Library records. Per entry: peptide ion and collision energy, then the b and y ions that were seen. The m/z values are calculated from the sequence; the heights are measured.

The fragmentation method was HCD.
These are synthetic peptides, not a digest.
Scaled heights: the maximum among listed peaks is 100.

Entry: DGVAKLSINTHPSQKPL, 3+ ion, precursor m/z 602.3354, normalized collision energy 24
229.155 [100] = y2
272.124 [20] = b3
568.807 [40] = b11++
667.875 [40] = y12++
669.393 [80] = y6
767.441 [20] = y14++
788.926 [80] = b15++

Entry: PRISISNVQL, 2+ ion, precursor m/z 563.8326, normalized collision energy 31
132.102 [10] = y1
254.161 [3] = b2
260.160 [15] = y2
327.700 [2] = b6++
384.722 [19] = b7++
434.256 [15] = b8++
454.277 [4] = b4
498.285 [4] = b9++
567.361 [16] = b5
654.393 [10] = b6
768.436 [100] = b7
867.505 [55] = b8
995.563 [13] = b9

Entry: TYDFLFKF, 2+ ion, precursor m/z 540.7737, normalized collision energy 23
166.086 [13] = y1
265.118 [31] = b2
294.181 [14] = y2
380.145 [15] = b3
441.250 [13] = y3
458.234 [2] = b7++
490.250 [3] = y7++
527.214 [7] = b4
554.334 [11] = y4
640.298 [8] = b5
701.402 [18] = y5
787.366 [8] = b6
816.429 [100] = y6
915.461 [4] = b7
979.492 [10] = y7

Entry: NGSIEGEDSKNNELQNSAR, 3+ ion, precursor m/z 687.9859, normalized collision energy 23
172.072 [20] = b2
175.119 [2] = y1
259.104 [19] = b3
288.148 [2] = y5++
333.188 [2] = y3
344.690 [4] = y6++
372.188 [9] = b4
447.231 [9] = y4
501.230 [11] = b5
558.252 [2] = b6
575.290 [20] = y5
587.302 [2] = y10++
623.271 [3] = b12++
630.818 [10] = y11++
744.334 [7] = b14++
752.853 [10] = y13++
781.364 [79] = y14++
802.321 [2] = b8
808.363 [2] = b15++
817.416 [4] = y7
845.885 [100] = y15++
902.427 [52] = y16++
931.459 [1] = y8
945.943 [18] = y17++
974.454 [6] = y18++
1045.502 [2] = y9

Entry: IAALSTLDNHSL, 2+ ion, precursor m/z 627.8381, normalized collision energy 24
132.102 [11] = y1
185.128 [62] = b2
219.134 [2] = y2
256.166 [82] = b3
356.193 [4] = y3
369.250 [28] = b4
443.717 [1] = y8++
456.282 [6] = b5
470.236 [8] = y4
500.259 [6] = y9++
518.775 [2] = b10++
535.777 [14] = y10++
557.329 [5] = b6
562.291 [7] = b11++
571.296 [8] = y11++
585.263 [24] = y5
670.413 [3] = b7
698.347 [22] = y6
785.440 [3] = b8
799.394 [34] = y7
886.427 [100] = y8
999.511 [32] = y9
1036.542 [2] = b10
1070.548 [54] = y10
1141.585 [15] = y11

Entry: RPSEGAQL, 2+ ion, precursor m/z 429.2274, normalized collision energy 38
132.102 [42] = y1
254.161 [8] = b2
260.160 [2] = y2
264.132 [4] = b5++
299.651 [4] = b6++
341.193 [3] = b3
470.236 [17] = b4
527.257 [100] = b5
598.294 [71] = b6
726.353 [18] = b7

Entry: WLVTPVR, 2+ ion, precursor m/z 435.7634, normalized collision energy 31
175.119 [11] = y1
300.171 [15] = b2
371.240 [14] = y3
472.288 [30] = y4
571.356 [100] = y5
684.440 [45] = y6

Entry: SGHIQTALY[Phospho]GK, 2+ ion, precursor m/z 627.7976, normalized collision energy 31
147.113 [7] = y1
204.134 [19] = y2
282.120 [100] = b3
395.204 [31] = b4
447.164 [39] = y3
523.262 [16] = b5
555.771 [55] = y9++
560.248 [18] = y4
584.282 [8] = y10++
624.310 [6] = b6
631.285 [21] = y5
695.347 [10] = b7
732.333 [34] = y6
808.431 [10] = b8
860.391 [7] = y7
973.475 [35] = y8
1051.461 [6] = b9
1108.482 [3] = b10

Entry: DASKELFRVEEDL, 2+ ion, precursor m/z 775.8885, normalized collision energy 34
132.102 [21] = y1
187.071 [49] = b2
247.129 [21] = y2
274.103 [11] = b3
376.171 [3] = y3
402.198 [9] = b4
474.251 [10] = b8++
505.214 [2] = y4
523.785 [3] = b9++
531.241 [34] = b5
588.306 [11] = b10++
604.282 [2] = y5
639.340 [19] = y10++
644.325 [14] = b6
652.828 [15] = b11++
682.856 [10] = y11++
710.341 [25] = b12++
718.375 [7] = y12++
760.384 [27] = y6
791.393 [4] = b7
907.452 [69] = y7
947.495 [8] = b8
1020.536 [82] = y8
1046.563 [4] = b9
1149.579 [100] = y9
1175.605 [6] = b10
1277.674 [12] = y10
1304.648 [3] = b11
1364.706 [6] = y11

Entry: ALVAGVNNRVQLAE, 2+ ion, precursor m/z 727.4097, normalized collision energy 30
148.060 [19] = y1
185.128 [100] = b2
219.098 [23] = y2
284.197 [70] = b3
332.182 [12] = y3
355.234 [14] = b4
412.255 [18] = b5
448.259 [3] = b9++
460.240 [3] = y4
497.793 [3] = b10++
511.324 [7] = b6
561.823 [18] = b11++
618.365 [6] = b12++
715.410 [4] = y6
829.453 [12] = y7
895.511 [11] = b9
943.496 [50] = y8
994.579 [15] = b10
1042.564 [16] = y9
1099.585 [80] = y10
1122.638 [30] = b11
1170.623 [80] = y11
1235.722 [8] = b12
1269.691 [21] = y12